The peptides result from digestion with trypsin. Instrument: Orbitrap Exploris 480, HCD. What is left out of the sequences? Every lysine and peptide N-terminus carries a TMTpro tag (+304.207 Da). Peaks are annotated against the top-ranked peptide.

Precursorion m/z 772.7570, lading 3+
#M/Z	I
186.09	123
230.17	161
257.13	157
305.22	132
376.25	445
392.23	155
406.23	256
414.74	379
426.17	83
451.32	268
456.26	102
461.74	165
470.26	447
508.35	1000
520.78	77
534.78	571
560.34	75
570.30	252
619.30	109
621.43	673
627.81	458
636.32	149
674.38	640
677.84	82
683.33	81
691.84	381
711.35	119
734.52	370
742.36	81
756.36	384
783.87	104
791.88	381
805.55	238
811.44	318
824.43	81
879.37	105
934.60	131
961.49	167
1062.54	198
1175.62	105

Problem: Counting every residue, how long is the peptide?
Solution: Residue count: 16.

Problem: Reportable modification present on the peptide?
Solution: No.

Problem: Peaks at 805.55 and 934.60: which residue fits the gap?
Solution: Delta = 129.05; match: glutamate (E) (residue mass 129.04).

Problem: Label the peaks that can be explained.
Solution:
  451.32 y_1 +K
  508.35 y_2 +G
  621.43 y_3 +L
  734.52 y_4 +L
  805.55 y_5 +A
  934.60 y_6 +E
  376.25 b_1 +A
  560.34 b_3 +PS
  674.38 b_4 +N
  811.44 b_5 +H
  406.23 b_5 2+
  470.26 b_6 2+ +Q
  534.78 b_7 2+ +E
  570.30 b_8 2+ +A
  627.81 b_9 2+ +D
  691.84 b_10 2+ +Q
  756.36 b_11 2+ +E
  791.88 b_12 2+ +A
  461.74 b_6-NH3 2+
  619.30 b_9-NH3 2+
  683.33 b_10-NH3 2+
  305.22 whole tag

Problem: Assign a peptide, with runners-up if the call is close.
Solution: APSNHQEADQEALLGK
Conf.: secure, 99%
Not ruled out: none

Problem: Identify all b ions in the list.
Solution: b1, b3, b4, b5, b6, b7, b8, b9, b10, b11 and b12.

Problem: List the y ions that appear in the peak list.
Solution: y1, y2, y3, y4, y5 and y6.

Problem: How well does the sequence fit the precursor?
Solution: Theoretical m/z = 772.7528, thus error = +5.4 ppm.

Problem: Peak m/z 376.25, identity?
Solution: The signal at m/z 376.25 corresponds to b_1, namely the first residue (A), charge 1+.